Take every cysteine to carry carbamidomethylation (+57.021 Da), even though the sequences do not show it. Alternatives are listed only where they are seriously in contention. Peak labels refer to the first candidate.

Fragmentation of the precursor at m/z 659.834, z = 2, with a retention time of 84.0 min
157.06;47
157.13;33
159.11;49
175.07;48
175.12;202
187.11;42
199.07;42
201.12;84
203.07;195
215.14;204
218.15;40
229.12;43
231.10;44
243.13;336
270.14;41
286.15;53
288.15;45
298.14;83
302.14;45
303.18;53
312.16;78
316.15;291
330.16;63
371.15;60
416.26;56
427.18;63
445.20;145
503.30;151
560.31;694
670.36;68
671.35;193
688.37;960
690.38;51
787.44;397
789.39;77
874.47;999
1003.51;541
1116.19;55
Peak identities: 159.11 (int(SV-CO)), 175.07 (a2), 175.12 (y1), 187.11 (int(SV)), 201.12 (int(SL)), 203.07 (b2), 215.14 (int(LE-CO)), 229.12 (int(DL)), 243.13 (int(LE)), 286.15 (y2-NH3), 288.15 (a3), 298.14 (b3-H2O), 303.18 (y2), 312.16 (int(LES-H2O)), 316.15 (b3), 330.16 (int(LES)), 416.26 (y3), 427.18 (b4-H2O), 445.20 (b4), 503.30 (y4), 560.31 (y5), 670.36 (y6-H2O), 671.35 (y6-NH3), 688.37 (y6), 787.44 (y7), 874.47 (y8), 1003.51 (y9)
Shortlist: {"SDLESVQGSLQR": 0.50, "SDLESVQGSIQR": 0.50}
I/L variants: identical fragment masses.
Observed mass: 1317.653 Da

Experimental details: Recorded for this sample: organism: Trichodesmium; material: colonies of mixed morphology; setting: open ocean surface, subtropical Atlantic; extract: SDS protein extract, tryptic digest. Peptides were produced with trypsin as the protease. For these measurements the instrument was Q Exactive HF.